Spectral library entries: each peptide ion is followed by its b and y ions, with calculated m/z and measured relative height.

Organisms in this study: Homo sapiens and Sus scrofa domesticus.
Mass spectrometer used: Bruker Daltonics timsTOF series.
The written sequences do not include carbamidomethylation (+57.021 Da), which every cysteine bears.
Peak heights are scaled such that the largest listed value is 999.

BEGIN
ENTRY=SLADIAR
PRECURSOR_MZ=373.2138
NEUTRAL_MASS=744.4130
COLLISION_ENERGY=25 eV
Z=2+
Product m/z;norm. int.;Ion
246.156;139;y2
272.160;189;b3
359.240;330;y3
387.187;218;b4
474.267;252;y4
545.304;999;y5
658.388;107;y6
END

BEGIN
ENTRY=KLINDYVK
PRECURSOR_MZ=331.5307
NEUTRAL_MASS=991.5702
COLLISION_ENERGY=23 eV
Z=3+
Product m/z;norm. int.;Ion
242.186;460;b2
246.181;620;y2
355.270;999;b3
409.245;656;y3
469.313;372;b4
524.271;284;y4
584.340;445;b5
638.314;66;y5
END

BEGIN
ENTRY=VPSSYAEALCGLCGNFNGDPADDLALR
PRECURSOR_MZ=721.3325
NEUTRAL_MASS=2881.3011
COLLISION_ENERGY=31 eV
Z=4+
Product m/z;norm. int.;Ion
284.160;999;b3
435.738;919;y8++
472.324;299;y4
587.351;482;y5
605.293;643;b6
702.378;609;y6
773.415;620;y7
805.373;471;b8
870.468;655;y8
918.457;712;b9
1135.509;103;b11
1156.559;276;y11
END

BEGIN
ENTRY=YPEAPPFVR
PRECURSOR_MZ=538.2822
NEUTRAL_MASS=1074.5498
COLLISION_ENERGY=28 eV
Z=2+
Product m/z;norm. int.;Ion
261.123;547;b2
390.166;531;b3
461.203;500;b4
518.309;547;y4
558.256;666;b5
615.361;999;y5
686.398;864;y6
815.441;571;y7
912.494;516;y8
END